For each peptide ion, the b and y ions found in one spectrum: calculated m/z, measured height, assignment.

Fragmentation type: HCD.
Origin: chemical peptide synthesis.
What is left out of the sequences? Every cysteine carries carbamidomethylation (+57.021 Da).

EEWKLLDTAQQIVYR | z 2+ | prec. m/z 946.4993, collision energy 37
175.12 22 y1+
259.09 27 b2+
338.18 11 y2+
437.25 13 y3+
445.17 6 b3+
550.33 7 y4+
573.27 3 b4+
678.39 9 y5+
686.35 15 b5+
724.42 6 y12++
799.43 2 b6+
806.45 12 y6+
877.49 23 y7+
978.54 82 y8+
1093.56 78 y9+
1206.65 100 y10+
1319.73 100 y11+
1447.83 19 y12+
1633.91 4 y13+

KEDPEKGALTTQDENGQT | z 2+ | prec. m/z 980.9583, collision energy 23
248.12 3 y2+
258.14 3 b2+
373.17 66 b3+
419.19 5 y4+
548.23 6 y5+
599.27 8 b5+
663.26 4 y6+
707.35 3 b13++
727.36 16 b6+
771.87 7 b14++
784.38 4 b7+
791.32 4 y7+
794.88 18 y15++
828.89 22 b15++
852.39 5 y16++
855.42 11 b8+
857.40 12 b16++
892.36 10 y8+
916.91 5 y17++
921.43 100 b17++
968.50 22 b9+
993.41 10 y9+
1069.55 13 b10+
1106.50 5 y10+
1170.60 6 b11+
1177.53 2 y11+
1234.55 4 y12+
1298.66 6 b12+
1413.69 4 b13+
1588.74 3 y15+

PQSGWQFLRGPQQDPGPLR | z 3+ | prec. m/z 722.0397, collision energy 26
226.12 39 b2+
313.15 10 b3+
539.33 100 y5+
610.83 3 y11++
667.37 3 y12++
740.90 10 y13++
804.93 10 y14++
813.39 58 b14++
897.97 6 y15++
926.48 13 y16++
970.00 68 y17++
1034.03 13 y18++

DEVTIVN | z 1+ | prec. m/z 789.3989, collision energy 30
133.06 71 y1+
232.13 24 y2+
245.08 17 b2+
344.15 100 b3+
345.21 19 y3+
445.19 74 b4+
446.26 29 y4+
545.33 41 y5+
558.28 28 b5+
657.35 21 b6+
674.37 28 y6+

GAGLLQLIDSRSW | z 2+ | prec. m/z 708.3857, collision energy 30
129.07 4 b2+
186.09 22 b3+
205.10 3 y1+
292.13 8 y2+
299.17 53 b4+
412.26 34 b5+
448.23 7 y3+
502.76 2 y8++
535.26 58 y4+
540.31 13 b6+
559.30 4 y9++
650.29 66 y5+
653.40 16 b7+
763.37 91 y6+
766.48 5 b8+
876.46 96 y7+
1004.52 100 y8+
1117.60 65 y9+
1124.64 6 b11+
1211.67 3 b12+
1287.71 3 y11+

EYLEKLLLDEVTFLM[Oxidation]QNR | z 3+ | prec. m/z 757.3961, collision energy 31
175.12 24 y1+
289.16 7 y2+
293.11 10 b2+
339.17 10 y5++
412.71 8 y6++
417.22 27 y3+
463.23 10 y7++
564.26 66 y4+
677.34 80 y5+
776.42 23 b6+
824.41 69 y6+
889.50 8 b7+
925.46 100 y7+
927.48 10 b15++
1002.59 10 b8+
1024.52 7 y8+
1117.61 7 b9+
1246.66 7 b10+